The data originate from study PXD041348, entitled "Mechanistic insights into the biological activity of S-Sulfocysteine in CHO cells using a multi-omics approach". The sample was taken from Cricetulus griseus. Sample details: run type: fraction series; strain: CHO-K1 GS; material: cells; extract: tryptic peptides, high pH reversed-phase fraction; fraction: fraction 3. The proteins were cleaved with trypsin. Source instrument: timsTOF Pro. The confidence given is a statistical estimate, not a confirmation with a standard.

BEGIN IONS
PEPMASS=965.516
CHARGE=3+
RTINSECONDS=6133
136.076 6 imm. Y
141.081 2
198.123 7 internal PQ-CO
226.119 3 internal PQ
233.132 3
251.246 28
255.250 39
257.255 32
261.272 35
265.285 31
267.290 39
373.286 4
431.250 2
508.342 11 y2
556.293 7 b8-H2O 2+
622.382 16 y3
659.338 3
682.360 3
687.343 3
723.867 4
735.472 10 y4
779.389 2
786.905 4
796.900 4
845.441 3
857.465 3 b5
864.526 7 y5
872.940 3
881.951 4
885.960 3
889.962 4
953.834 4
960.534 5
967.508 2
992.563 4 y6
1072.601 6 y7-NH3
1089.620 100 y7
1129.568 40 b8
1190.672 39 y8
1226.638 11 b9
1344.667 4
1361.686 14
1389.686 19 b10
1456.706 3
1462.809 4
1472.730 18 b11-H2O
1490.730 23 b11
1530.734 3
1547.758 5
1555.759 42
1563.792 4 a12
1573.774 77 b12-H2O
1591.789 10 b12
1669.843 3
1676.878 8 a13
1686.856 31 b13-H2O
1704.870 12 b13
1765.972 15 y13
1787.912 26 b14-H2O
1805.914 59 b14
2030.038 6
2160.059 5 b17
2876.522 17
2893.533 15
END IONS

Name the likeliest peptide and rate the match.
(+304.21)-HVNMAGTNPYTTITPQEINGK(+304.21)
P(correct): 99%
Alternatives: none in contention

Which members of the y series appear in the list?
y2, y3, y4, y5, y6, y7, y8 and y13.

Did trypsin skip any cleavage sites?
Missed sites: 0.

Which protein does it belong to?
Actinin, alpha 1 (Actn1, A0A8C2M8H1), residues 583 to 603; the same sequence is also encoded elsewhere (other genes: 1).

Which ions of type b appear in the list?
b5, b8, b9, b10, b11, b12, b13, b14 and b17.